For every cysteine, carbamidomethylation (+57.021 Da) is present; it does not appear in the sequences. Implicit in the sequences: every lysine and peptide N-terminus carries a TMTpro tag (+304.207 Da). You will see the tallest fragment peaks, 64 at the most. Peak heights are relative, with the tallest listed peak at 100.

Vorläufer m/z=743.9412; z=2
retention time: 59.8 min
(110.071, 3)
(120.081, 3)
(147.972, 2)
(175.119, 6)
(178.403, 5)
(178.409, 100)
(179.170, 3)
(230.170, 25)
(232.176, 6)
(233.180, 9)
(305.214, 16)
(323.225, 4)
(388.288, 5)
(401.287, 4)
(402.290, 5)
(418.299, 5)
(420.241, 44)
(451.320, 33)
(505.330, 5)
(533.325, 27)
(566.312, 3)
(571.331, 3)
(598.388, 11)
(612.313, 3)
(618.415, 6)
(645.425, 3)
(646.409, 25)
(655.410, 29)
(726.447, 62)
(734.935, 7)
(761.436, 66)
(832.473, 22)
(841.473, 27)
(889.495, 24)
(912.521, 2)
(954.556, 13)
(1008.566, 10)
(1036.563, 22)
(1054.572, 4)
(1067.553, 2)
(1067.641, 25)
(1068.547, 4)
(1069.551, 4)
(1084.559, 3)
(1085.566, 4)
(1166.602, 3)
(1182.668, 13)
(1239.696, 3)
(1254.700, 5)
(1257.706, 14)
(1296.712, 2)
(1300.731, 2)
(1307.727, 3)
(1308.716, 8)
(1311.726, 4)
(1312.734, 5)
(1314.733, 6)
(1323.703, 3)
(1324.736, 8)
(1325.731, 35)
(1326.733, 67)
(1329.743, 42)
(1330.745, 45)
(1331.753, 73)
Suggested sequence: DLLDAGFK (high)
Mods: only the fixed ones; Molecular formula: C56[13C]14H113N11[15N]4O19; Share of listed intensity explained: 46%; Bonds covered: 7 of 7; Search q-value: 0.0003; Protein match: Protein FAM83G (FAM83G, A6ND36); Position in protein: 191-198; Protein's organism: Homo sapiens; Order not fixed by the main ion series: none
Explained peaks:
(110.071, 3) ?
(120.081, 3) immonium F
(147.972, 2) ?
(175.119, 6) ?
(178.403, 5) ?
(178.409, 100) ?
(179.170, 3) ?
(230.170, 25) ?
(232.176, 6) ?
(233.180, 9) ?
(305.214, 16) tag ion
(323.225, 4) ?
(388.288, 5) ?
(401.287, 4) ?
(402.290, 5) ?
(418.299, 5) ?
(420.241, 44) b1
(451.320, 33) y1
(505.330, 5) a2
(533.325, 27) b2
(566.312, 3) ?
(571.331, 3) ?
(598.388, 11) y2
(612.313, 3) ?
(618.415, 6) a3
(645.425, 3) ?
(646.409, 25) b3
(655.410, 29) y3
(726.447, 62) y4
(734.935, 7) prec-H2O++
(761.436, 66) b4
(832.473, 22) b5
(841.473, 27) y5
(889.495, 24) b6
(912.521, 2) ?
(954.556, 13) y6
(1008.566, 10) a7
(1036.563, 22) b7
(1054.572, 4) ?
(1067.553, 2) ?
(1067.641, 25) y7
(1068.547, 4) ?
(1069.551, 4) ?
(1084.559, 3) ?
(1085.566, 4) ?
(1166.602, 3) ?
(1182.668, 13) ?
(1239.696, 3) ?
(1254.700, 5) ?
(1257.706, 14) ?
(1296.712, 2) ?
(1300.731, 2) ?
(1307.727, 3) ?
(1308.716, 8) ?
(1311.726, 4) ?
(1312.734, 5) ?
(1314.733, 6) ?
(1323.703, 3) ?
(1324.736, 8) ?
(1325.731, 35) ?
(1326.733, 67) ?
(1329.743, 42) ?
(1330.745, 45) ?
(1331.753, 73) ?

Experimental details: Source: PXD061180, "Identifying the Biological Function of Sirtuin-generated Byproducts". The sample originates from Homo sapiens. Conditions of this sample: strain: HCT116; material: cell lysate; extract: soluble fraction after 48-58 °C heat gradient; multiplexed treatments: water control, O-acetyl-ADP-ribose, ADP-ribose, nicotinamide, NAD, AMP (1 mM each). The digesting enzyme was trypsin. MS2 spectra: HCD, acquired on Orbitrap Fusion Lumos.